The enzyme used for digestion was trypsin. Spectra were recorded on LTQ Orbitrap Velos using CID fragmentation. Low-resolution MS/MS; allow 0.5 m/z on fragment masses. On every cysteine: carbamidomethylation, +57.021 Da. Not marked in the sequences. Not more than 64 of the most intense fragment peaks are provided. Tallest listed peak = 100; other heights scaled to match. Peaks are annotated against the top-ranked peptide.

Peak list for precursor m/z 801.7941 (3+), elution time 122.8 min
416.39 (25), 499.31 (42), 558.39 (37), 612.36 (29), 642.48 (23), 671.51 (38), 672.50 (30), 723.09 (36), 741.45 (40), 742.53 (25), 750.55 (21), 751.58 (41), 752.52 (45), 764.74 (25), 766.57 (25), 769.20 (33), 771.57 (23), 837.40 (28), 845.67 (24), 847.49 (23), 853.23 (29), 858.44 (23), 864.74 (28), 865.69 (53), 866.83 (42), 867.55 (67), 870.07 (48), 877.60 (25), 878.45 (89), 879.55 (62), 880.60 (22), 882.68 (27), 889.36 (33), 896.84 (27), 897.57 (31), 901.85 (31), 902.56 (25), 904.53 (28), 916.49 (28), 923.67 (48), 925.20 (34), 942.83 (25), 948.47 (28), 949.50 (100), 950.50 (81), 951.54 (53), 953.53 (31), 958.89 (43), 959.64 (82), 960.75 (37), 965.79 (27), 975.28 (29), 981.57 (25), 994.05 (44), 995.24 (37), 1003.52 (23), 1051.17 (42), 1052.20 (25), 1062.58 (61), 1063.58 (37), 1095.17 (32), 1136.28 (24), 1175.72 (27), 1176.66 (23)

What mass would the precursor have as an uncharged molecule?
2402.360 Da, where the mass equals 3 times (m/z − 1.00728).

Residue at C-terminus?
Lysine [K].

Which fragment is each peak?
416.39 -> b4 or b8++ | 499.31 -> y5 | 558.39 -> b6 | 612.36 -> y6 | 671.51 -> b7 or b14++ | 723.09 -> y14++ | 741.45 -> y7 | 751.58 -> y15++ | 878.45 -> y8 | 879.55 -> y8 M+1 | 896.84 -> b18++ | 902.56 -> b9 | 923.67 -> y18++ | 949.50 -> y9 | 953.53 -> b19++ | 958.89 -> y19++ | 981.57 -> b20++ | 1051.17 -> y21++ | 1062.58 -> y10 | 1063.58 -> y10 M+1 | 1136.28 -> y23++ | 1175.72 -> y11 | 1176.66 -> y11 M+1

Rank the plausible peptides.
K[+4.0251]GLIAAICAGPTALLAHEIGFGSK[+4.0251] (confident)

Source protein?
Parkinson disease protein 7 (PARK7, Q99497), residues 99 to 122.